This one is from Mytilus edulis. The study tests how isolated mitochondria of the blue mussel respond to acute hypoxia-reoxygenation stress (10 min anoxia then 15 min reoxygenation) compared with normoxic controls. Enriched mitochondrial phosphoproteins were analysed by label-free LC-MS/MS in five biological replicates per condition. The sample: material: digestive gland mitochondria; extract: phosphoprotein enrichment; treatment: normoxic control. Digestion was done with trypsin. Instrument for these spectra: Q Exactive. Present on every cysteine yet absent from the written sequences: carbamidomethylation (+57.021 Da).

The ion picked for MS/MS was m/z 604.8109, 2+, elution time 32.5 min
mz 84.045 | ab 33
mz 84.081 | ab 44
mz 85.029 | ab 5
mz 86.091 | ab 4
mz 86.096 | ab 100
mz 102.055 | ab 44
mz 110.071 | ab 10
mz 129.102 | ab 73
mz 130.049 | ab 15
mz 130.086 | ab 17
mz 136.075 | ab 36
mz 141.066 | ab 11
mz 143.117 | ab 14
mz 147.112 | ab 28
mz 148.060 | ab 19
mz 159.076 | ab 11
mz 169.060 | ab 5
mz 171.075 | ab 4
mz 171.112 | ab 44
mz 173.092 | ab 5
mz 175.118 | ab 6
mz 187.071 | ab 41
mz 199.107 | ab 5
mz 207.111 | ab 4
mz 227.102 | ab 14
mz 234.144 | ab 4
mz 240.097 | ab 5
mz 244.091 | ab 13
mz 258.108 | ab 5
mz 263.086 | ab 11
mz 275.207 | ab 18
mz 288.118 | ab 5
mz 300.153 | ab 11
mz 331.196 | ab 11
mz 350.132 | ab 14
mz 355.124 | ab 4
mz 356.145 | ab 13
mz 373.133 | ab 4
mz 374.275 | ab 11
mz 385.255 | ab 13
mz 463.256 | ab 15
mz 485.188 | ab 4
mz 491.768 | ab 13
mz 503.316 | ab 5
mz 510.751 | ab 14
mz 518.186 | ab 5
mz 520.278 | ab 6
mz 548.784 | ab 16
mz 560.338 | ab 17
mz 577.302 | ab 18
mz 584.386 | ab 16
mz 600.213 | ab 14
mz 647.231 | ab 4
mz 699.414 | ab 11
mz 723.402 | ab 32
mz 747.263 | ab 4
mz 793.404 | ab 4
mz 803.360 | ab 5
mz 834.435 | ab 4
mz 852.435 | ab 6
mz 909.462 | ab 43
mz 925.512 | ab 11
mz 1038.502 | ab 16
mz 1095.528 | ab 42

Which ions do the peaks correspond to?
84.05 Imm-E-H2O, 84.08 Imm-K-NH3, 86.10 Imm-L/I, 102.06 Imm-E, 129.10 y1-H2O, 130.09 y1-NH3, 136.08 Imm-Y, 143.12 a2, 147.11 y1, 159.08 int(GE-CO), 169.06 int(GE-H2O), 171.11 b2, 187.07 int(GE), 244.09 int(GEG), 275.21 y2, 300.15 b3, 350.13 int(GEY), 373.13 int(GEGE), 374.28 y3, 503.32 y4, 510.75 y9-H2O^2, 560.34 y5, 723.40 y6, 834.44 y7-H2O, 852.44 y7, 909.46 y8, 1038.50 y9, 1095.53 y10

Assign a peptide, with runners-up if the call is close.
LGEGEYGEVKK
How sure: confident

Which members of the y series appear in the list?
y1, y2, y3, y4, y5, y6, y7, y8, y9 and y10.

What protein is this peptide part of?
Tyrosine-protein kinase (MEDL_33997, A0A8S3SQZ9), residues 528 to 538; the same sequence is also encoded elsewhere (other genes: 1).